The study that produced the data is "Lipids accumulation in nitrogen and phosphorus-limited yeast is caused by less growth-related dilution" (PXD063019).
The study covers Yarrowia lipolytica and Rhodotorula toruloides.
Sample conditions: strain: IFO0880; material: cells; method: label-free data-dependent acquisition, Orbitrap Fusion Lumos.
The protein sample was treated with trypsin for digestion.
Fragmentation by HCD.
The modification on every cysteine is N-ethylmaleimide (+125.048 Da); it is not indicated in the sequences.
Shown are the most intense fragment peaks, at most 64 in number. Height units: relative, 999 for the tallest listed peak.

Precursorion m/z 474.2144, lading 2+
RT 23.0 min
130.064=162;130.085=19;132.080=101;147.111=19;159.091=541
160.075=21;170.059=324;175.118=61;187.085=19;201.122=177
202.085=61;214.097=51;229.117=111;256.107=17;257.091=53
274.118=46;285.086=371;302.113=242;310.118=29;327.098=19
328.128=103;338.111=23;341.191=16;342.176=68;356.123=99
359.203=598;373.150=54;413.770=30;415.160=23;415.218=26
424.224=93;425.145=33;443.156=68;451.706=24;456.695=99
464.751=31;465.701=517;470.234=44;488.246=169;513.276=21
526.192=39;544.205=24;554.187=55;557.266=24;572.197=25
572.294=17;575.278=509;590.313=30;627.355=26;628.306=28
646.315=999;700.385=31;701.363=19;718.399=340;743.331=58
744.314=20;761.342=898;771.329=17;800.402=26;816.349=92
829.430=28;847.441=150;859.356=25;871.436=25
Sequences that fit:
* WDASEPSR, probability 99%
Formula: C40H58N12O15
Calculated monoisotopic mass: 946.4145 Da
Intensity explained: 60%
Bonds covered: 6 of 7
Neutral mass: 946.414 Da
Labelled peaks: immonium W 159.091, y1 175.118, a2 274.118, b2 302.113, y3-H2O 341.191, y3-NH3 342.176, y3 359.203, b3 373.150, precursor-NH3 2+ 465.701, y4-H2O 470.234, y4 488.246, y5-H2O 557.266, y5 575.278, y6-H2O 628.306, y6 646.315, y7-H2O 743.331, y7-NH3 744.314, y7 761.342